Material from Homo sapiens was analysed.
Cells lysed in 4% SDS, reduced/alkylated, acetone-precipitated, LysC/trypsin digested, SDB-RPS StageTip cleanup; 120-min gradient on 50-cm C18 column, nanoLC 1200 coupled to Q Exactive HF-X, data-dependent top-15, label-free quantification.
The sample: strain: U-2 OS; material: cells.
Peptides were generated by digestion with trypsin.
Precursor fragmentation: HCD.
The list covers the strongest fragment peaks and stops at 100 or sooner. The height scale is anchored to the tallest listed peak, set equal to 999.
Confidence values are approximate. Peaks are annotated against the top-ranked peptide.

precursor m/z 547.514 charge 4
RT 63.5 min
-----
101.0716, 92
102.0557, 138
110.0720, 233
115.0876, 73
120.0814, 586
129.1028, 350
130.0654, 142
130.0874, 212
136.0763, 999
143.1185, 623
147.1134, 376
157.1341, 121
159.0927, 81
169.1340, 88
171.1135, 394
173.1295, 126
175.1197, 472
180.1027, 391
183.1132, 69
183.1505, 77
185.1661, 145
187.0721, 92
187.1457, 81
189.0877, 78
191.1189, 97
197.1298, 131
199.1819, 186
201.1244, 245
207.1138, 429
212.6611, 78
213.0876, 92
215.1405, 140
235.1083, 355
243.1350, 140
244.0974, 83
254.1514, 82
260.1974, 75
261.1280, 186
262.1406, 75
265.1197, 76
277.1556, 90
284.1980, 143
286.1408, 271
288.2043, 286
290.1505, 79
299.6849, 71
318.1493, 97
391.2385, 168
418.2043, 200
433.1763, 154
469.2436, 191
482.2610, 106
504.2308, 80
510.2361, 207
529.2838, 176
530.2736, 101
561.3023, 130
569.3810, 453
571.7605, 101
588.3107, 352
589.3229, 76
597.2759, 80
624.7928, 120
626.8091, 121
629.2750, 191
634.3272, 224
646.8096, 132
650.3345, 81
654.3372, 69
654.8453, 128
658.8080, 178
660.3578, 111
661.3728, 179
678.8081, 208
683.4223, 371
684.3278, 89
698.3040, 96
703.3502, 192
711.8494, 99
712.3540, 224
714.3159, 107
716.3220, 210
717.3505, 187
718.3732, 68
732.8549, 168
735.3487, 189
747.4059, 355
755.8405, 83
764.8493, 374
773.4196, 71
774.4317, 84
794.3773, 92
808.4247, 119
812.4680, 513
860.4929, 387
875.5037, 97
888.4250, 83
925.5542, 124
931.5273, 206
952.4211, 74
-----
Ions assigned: y1 at 147.1134 | y2 at 262.1406 | y6 at 714.3159 | y8 at 952.4211 | y12++ at 658.8080 | y13++ at 716.3220 | y14++ at 764.8493 | y14+++ at 510.2361 | b2 at 261.1280 | b3 at 318.1493 | y1-H2O at 129.1028 | y1-NH3 at 130.0874 | y8-CH4SO at 888.4250 | y12-CH4SO++ at 626.8091 | y13-CH4SO++ at 684.3278 | y14-CH4SO++ at 732.8549 | y14-H2O++ at 755.8405 | b2-CH4SO at 197.1298 | b3-CH4SO at 254.1514 | b5-CH4SO at 482.2610 | imm H at 110.0720 | imm F at 120.0814
Leading candidate: IM[Oxidation]GLDLPDGGHLTHGFM[Oxidation]TDK
ID confidence: probable
Alternatives: none found
Modified residues: oxidation on M2 and oxidation on M17
Elemental formula: C94H147N25O31S2
Calculated mass: 2186.0136 Da
Matched intensity: 22%
Cleavages seen: 9 of 19
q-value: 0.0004
Source protein: Serine hydroxymethyltransferase, cytosolic (SHMT1, P34896)
Another precursor seems to contribute: YAILNEPFK (2+), giving b2 at 235.1083 | y3 at 391.2385 | y6 at 747.4059 | y7 at 860.4929 | y8 at 931.5273